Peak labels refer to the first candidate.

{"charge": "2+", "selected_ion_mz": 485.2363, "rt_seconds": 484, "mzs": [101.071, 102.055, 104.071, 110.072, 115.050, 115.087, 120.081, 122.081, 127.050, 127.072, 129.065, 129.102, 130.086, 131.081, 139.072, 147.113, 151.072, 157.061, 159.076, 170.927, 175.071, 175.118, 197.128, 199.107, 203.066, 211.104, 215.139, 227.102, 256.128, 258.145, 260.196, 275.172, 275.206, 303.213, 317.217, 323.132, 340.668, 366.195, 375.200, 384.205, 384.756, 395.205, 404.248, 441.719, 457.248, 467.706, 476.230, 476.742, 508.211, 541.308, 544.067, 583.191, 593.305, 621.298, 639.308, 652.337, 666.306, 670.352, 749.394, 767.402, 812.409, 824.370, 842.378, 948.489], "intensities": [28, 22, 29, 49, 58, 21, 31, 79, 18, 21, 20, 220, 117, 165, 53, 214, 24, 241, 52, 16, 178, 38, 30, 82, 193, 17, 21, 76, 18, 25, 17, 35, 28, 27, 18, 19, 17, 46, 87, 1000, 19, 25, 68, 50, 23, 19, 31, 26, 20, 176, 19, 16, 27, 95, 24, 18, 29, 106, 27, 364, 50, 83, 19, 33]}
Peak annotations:
102.055	Imm-E
110.072	Imm-H
129.102	y1-H2O
130.086	y1-NH3
147.113	y1
175.071	a2
199.107	int(PE-CO)
203.066	b2
227.102	int(PE)
258.145	int(SGL)
260.196	y2
317.217	y3
375.200	y7-H2O^2
384.205	y7^2
395.205	int(HSGL)
404.248	y4
441.719	y8^2
476.230	precursor-H2O^2
508.211	int(PEHSG)
541.308	y5
621.298	int(PEHSGL)
652.337	y6-H2O
670.352	y6
749.394	y7-H2O
767.402	y7
Peptide candidates:
- SDPEHSGLK (high)
Mods: none
Share of listed intensity explained: 68%
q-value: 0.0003

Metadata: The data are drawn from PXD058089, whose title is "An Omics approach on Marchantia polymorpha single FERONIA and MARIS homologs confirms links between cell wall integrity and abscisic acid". Origin (species): Marchantia polymorpha. The sample: run type: fraction series; material: thallus with rhizoids; pooled conditions: Tak-1, Tak-2, Mpfer-1, Mpmri-1; extract: strong cation exchange fractionation; fraction: SCX fraction 6. The protease here was trypsin. The fragmentation method was HCD, and the measurements were made on Q Exactive Plus.